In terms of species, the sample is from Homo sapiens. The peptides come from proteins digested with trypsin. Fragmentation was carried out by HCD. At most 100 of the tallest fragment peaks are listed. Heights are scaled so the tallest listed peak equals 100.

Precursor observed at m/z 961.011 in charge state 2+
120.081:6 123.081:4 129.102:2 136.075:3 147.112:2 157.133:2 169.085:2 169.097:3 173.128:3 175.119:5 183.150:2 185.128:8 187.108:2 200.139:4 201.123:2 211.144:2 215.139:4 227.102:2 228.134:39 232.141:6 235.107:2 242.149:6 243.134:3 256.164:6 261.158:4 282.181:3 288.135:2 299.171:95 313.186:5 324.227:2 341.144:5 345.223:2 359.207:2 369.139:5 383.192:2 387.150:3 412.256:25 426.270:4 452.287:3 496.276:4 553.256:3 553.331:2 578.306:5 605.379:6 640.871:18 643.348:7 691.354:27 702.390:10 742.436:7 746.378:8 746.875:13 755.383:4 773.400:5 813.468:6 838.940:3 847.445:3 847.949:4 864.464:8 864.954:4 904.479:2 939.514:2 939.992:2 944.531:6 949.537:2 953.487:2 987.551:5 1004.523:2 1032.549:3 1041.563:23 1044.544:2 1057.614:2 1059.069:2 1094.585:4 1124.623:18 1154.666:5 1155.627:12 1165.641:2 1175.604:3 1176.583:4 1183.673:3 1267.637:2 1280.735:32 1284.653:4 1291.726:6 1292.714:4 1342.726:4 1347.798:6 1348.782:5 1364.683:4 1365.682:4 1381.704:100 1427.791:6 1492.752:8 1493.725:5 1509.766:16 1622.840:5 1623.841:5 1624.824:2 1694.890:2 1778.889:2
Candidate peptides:
* (+43.01)-AIALQPENPMAHFLLGR, 0.99
Mods: carbamylation on the N-terminus | Elemental formula: C86H137N25O23S | Theoretical neutral mass: 1920.0040 Da | Cleavages seen: 13 of 16 | Protein's organism: Homo sapiens | Neutral mass: 1920.007 Da
Peaks accounted for:
m/z 175.119: y1
m/z 232.141: y2
m/z 345.223: y3
m/z 605.379: y5
m/z 742.436: y6
m/z 813.468: y7
m/z 1041.563: y9
m/z 578.306: y10(2+)
m/z 1284.653: y11
m/z 1381.704: y12
m/z 691.354: y12(2+)
m/z 1509.766: y13
m/z 755.383: y13(2+)
m/z 1622.840: y14
m/z 847.445: y15(2+)
m/z 228.134: b2
m/z 299.171: b3
m/z 412.256: b4
m/z 1267.637: y11-NH3
m/z 1364.683: y12-NH3
m/z 1492.752: y13-NH3
m/z 746.378: y13-H2O(2+)
m/z 746.875: y13-NH3(2+)
m/z 838.940: y15-NH3(2+)
m/z 864.954: b16-H2O(2+)
m/z 200.139: a2
m/z 157.133: int(IA-CO)
m/z 185.128: int(IA)
m/z 227.102: int(PE)
m/z 242.149: int(LQ)
m/z 261.158: int(FL)
m/z 313.186: int(ALQ)
m/z 341.144: int(PEN)
m/z 426.270: int(IALQ)
m/z 120.081: Imm-F
m/z 847.949: y15(2+) iso1
m/z 1365.682: y12-NH3 iso1
m/z 1623.841: y14 iso1